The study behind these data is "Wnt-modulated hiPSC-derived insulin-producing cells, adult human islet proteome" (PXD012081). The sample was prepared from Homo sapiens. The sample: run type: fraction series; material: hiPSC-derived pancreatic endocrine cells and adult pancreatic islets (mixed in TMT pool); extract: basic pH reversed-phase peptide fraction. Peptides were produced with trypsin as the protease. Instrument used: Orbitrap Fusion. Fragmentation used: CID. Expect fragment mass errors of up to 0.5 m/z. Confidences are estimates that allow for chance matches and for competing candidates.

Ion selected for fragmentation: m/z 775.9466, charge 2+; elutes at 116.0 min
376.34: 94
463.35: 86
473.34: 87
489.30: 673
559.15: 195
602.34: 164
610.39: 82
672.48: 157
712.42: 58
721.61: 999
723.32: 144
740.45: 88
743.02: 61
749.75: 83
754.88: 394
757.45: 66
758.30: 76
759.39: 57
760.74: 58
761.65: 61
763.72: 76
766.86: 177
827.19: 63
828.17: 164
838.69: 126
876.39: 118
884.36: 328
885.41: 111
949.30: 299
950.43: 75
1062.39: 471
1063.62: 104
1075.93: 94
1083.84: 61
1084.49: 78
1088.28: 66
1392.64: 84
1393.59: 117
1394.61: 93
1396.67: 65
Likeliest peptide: [+229.1629]-GSDLPELFSK[+229.1629] - 99%
PTMs: a TMT 6/10/11-plex tag on the N-terminus and a TMT 6/10/11-plex tag on K10
Precursor mass error: +1.9 ppm
Cleavages seen: 6 of 9
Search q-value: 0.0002
Protein match: Protein bicaudal C homolog 1 (BICC1, Q9H694)
Peak assignments:
- y1, 376.34
- y2, 463.35
- b3, 489.30
- b4, 602.34
- y3, 610.39
- y4, 723.32
- precursor-H2O++, 766.86
- b6, 828.17
- y6, 949.30
- y6 isotope, 950.43
- y7, 1062.39
- b8, 1088.28